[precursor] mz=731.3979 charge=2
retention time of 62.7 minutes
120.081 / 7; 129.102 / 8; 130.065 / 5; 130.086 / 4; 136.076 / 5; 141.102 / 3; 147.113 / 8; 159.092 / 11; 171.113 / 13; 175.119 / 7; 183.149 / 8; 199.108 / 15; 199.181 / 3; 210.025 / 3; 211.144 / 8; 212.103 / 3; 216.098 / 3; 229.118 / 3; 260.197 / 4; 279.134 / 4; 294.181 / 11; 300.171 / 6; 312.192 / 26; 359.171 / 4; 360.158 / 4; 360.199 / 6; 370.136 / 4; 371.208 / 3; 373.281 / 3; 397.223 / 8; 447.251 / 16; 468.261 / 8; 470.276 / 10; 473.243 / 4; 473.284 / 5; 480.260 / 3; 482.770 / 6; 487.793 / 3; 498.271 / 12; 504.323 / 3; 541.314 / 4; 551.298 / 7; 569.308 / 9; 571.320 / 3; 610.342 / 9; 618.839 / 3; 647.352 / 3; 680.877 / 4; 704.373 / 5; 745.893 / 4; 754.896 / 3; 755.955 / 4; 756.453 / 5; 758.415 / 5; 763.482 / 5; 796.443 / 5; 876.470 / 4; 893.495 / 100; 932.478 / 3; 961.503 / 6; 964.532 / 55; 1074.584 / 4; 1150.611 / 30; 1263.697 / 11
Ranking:
#1 TPLWAPSVHIGQR (confidence 0.90)
Modifications: none
Chemical formula: C67H104N20O17
Calculated mass: 1460.7888 Da
Bond coverage: 10 of 12
Organism: Homo sapiens
Precursor neutral mass: 1460.781 Da
Stretches of unproven order: S7-V8, G11-Q12
What each peak is: 175.119: y1+; 360.199: y3+; 473.284: y4+; 610.342: y5+; 796.443: y7+; 893.495: y8+; 447.251: y8++; 964.532: y9+; 482.770: y9++; 1150.611: y10+; 1263.697: y11+; 680.877: y12++; 199.108: b2+; 312.192: b3+; 498.271: b4+; 569.308: b5+; 876.470: y8-NH3+; 294.181: b3-H2O+; 480.260: b4-H2O+; 551.298: b5-H2O+; 171.113: a2+; 470.276: a4+; 541.314: a5+; 183.149: internal PL-CO; 211.144: internal PL; 300.171: internal LW; 371.208: internal LWA; 397.223: internal PLW; 468.261: internal PLWA; 159.092: imm. W

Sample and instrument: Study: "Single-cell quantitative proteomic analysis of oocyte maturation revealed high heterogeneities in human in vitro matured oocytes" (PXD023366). Taxonomy: Homo sapiens. Single oocytes lysed in RapiGest, reduced with DTT, alkylated with iodoacetamide, digested with trypsin, desalted on StageTips; label-free LC-MS/MS on a Q Exactive HF. Sample details: material: oocyte (single cell); time: germinal vesicle stage; treatment: none (immature). Proteins were cut into peptides with trypsin. The mass spectrometer used was Q Exactive HF, with HCD as the fragmentation method.